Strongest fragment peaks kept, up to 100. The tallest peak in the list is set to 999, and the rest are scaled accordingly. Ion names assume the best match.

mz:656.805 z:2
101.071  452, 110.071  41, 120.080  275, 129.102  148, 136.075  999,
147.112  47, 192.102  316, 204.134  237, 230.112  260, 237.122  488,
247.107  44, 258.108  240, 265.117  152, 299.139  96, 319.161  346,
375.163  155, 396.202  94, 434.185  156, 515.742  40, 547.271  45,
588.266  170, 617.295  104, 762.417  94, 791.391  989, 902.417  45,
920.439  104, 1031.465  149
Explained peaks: {"immonium Y": 136.075, "y7": 791.391, "a2": 237.122, "immonium Q": 101.071, "y3": 319.161, "immonium F": 120.080, "internal TQ": 230.112, "internal QE": 258.108, "y2": 204.134, "internal PFLDD": 588.266, "y4": 434.185, "b3-H2O": 375.163, "b2": 265.117, "y9-NH3": 1031.465, "y1-H2O": 129.102, "y8": 920.439, "y7++": 396.202, "y1": 147.112, "y5": 547.271, "y8-H2O": 902.417, "b2-H2O": 247.107, "y9-H2O++": 515.742}
Proposed sequence: YTQEPFLDDGK 99%
PTMs: none
Molecular formula: C59H85N13O21
Explained intensity: 90%
Backbone bonds with an ion: 8 of 10
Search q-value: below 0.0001
Source protein: Phosphogluconate dehydratase (edd, A0AAW5HGA8)
Location: 381-391
Protein's organism: Pseudomonas putida
Observed mass: 1311.595 Da
Order not fixed by the main ion series: Y1-T2, P5-F6

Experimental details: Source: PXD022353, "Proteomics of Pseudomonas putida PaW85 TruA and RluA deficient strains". Sample origin: Pseudomonas putida KT2440. The protease used was trypsin. Instrument of acquisition: LTQ Orbitrap XL.